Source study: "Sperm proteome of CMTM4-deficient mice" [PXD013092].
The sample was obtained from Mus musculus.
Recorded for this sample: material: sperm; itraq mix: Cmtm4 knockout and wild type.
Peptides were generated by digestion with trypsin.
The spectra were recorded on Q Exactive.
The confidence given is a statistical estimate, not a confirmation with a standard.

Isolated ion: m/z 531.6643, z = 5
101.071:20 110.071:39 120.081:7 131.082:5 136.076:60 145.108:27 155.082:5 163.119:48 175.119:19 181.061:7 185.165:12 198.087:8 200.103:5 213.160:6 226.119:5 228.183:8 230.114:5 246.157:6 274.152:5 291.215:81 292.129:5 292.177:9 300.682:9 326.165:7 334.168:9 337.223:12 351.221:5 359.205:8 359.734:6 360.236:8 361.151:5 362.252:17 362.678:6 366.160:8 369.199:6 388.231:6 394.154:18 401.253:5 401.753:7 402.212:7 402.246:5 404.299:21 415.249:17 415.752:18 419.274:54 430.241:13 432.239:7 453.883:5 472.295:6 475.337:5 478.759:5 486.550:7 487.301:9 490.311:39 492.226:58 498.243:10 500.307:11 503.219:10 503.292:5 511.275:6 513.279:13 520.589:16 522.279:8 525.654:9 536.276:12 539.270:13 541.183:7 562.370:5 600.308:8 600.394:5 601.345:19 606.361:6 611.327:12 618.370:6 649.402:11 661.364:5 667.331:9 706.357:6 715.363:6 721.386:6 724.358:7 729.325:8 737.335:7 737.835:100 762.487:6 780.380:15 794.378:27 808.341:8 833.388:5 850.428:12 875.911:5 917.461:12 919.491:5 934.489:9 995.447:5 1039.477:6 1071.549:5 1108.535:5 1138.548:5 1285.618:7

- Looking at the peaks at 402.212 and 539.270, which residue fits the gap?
  Gap of 137.058 observed, consistent with residue mass 137.059 for histidine (H).

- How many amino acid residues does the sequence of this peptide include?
  22 residues.

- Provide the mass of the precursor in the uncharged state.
  Computed: 2653.285 Da. Method: (m/z − 1.00728) × 5.

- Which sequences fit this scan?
  (+144.10)-EAGHQGPLHQC(+57.02)DIYQSAQAGAK(+144.10)
Assignment confidence: 0.99

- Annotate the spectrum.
  291.215 (y1); 362.252 (y2); 419.274 (y3); 490.311 (y4); 618.370 (y5); 917.461 (y15 2+); 274.152 (b1); 402.212 (b3); 539.270 (b4); 667.331 (b5); 334.168 (b5 2+); 362.678 (b6 2+); 934.489 (b8); 1071.549 (b9); 536.276 (b9 2+); 600.308 (b10 2+); 453.883 (b11 3+); 737.835 (b12 2+); 492.226 (b12 3+); 794.378 (b13 2+); 875.911 (b14 2+); 402.246 (y3-NH3); 601.345 (y5-NH3); 729.325 (b12-NH3 2+); 246.157 (a1); 511.275 (a4); 155.082 (int. GP); 200.103 (int. AQ); 292.129 (int. YQ); 541.183 (int. HQC(+57.02)D); 101.071 (immonium Q); 110.071 (immonium H); 136.076 (immonium Y); 145.108 (cleaved tag)

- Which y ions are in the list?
  y1, y2, y3, y4, y5 and y15.

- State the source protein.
  Angiotensin-converting enzyme (Ace, P09470), residues 552 to 573 (not unique: other genes encoding it, 1).

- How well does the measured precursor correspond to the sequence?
  Computed m/z 531.6655, giving -2.2 ppm error.

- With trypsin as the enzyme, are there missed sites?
  None present.